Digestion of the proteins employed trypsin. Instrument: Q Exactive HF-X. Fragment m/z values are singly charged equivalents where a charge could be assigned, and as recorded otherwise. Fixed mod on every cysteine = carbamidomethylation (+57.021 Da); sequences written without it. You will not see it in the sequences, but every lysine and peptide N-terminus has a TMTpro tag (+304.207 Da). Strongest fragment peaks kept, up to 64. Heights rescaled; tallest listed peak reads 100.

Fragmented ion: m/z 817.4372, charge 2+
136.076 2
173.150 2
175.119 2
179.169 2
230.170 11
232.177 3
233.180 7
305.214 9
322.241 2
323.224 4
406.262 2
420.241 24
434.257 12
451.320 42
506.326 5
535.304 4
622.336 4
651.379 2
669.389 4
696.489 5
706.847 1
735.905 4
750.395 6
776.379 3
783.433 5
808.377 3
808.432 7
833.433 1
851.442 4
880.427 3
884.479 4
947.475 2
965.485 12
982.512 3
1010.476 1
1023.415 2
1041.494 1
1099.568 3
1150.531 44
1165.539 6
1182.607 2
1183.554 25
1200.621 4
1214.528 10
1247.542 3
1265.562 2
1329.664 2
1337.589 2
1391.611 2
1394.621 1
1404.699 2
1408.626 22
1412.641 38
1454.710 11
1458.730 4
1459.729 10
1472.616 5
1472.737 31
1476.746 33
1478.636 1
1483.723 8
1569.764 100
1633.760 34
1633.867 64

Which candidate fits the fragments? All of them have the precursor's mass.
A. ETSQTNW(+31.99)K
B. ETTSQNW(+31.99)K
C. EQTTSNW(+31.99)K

A

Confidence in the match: high
Ions assigned: y1 at 451.320; y2 at 669.389; y3 at 783.433; y4 at 884.479; y6 at 1099.568; y7 at 1200.621; b1 at 434.257; b2 at 535.304; b3 at 622.336; b4 at 750.395; b5 at 851.442; b6 at 965.485; b7 at 1183.554; y2-H2O at 651.379; y7-H2O at 1182.607; b5-H2O at 833.433; b6-H2O at 947.475; b7-H2O at 1165.539; a1 at 406.262; precursor-H2O++ at 808.432; precursor at 1633.867; tag ion at 305.214